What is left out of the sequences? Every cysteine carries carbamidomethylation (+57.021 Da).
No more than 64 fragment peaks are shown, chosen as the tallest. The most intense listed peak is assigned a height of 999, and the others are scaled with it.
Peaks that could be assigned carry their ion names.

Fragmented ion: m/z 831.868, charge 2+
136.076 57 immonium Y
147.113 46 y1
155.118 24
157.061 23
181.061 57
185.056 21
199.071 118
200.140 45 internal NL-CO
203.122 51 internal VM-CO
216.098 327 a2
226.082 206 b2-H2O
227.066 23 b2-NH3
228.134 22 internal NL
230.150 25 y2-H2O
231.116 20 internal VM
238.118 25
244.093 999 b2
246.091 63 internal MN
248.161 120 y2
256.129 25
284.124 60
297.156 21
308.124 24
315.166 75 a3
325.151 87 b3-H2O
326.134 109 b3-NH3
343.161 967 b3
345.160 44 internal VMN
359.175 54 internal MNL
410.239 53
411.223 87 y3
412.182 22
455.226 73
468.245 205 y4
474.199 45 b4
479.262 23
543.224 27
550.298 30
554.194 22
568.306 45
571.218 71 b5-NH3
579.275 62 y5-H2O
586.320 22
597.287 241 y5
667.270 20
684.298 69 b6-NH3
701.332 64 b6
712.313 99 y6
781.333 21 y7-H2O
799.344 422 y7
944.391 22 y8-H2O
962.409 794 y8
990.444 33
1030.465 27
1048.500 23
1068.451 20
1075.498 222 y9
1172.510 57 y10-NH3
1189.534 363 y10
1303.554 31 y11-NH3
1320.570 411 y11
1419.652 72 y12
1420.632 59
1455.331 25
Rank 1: NEVMNLYSDEGYTK, very high
Molecular formula: C71H107N17O27S
Monoisotopic mass: 1661.7243 Da
Cleavages seen: 12 of 13
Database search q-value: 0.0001
Species: Plasmodium falciparum
Neutral mass: 1661.721 Da

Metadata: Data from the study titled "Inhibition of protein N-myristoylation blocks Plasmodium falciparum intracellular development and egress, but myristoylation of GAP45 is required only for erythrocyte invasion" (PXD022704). Species: Plasmodium falciparum 3D7. Experimental condition: strain: 3D7; material: schizont-stage parasites (saponin-lysed infected erythrocytes); treatment: vehicle (DMSO); time: 11 hours labelling, 34 to 45 hours post-invasion; medium: RPMI 1640 with Albumax II; extract: YnMyr-labelled proteins, neutravidin enriched. The digest was prepared with trypsin. Source instrument: Q Exactive.